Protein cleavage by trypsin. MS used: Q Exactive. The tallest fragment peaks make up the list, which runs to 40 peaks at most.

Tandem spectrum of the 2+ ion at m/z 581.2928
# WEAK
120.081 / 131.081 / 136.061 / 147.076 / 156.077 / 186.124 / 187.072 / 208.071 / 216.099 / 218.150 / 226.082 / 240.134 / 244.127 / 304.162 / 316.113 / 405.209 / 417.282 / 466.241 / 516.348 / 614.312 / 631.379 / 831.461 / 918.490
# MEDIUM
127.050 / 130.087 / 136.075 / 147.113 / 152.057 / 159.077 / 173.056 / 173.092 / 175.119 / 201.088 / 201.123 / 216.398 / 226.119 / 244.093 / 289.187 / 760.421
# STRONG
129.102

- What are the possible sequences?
  GDASAEDVKAAK [almost certain]

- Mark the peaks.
  129.102 (y1-H2O); 130.087 (y1-NH3); 147.113 (y1); 173.056 (b2); 201.123 (y2-NH3); 216.099 (a3); 218.150 (y2); 226.082 (b3-H2O); 244.093 (b3); 289.187 (y3); 316.113 (internal AED); 417.282 (y4); 516.348 (y5); 631.379 (y6); 760.421 (y7); 831.461 (y8); 918.490 (y9)

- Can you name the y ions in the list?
  y1, y2, y3, y4, y5, y6, y7, y8 and y9.

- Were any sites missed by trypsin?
  Yes; the enzyme missed 1, after K9.

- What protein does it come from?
  60S ribosomal protein L13 (AA0117_g1586, A0A4Q4NY87, Alternaria alternata), residues 136 to 147 (shared; other genes: 1).

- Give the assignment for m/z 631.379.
  What appears at m/z 631.379 is y6, namely the last 6 residues (DVKAAK), charge 1+.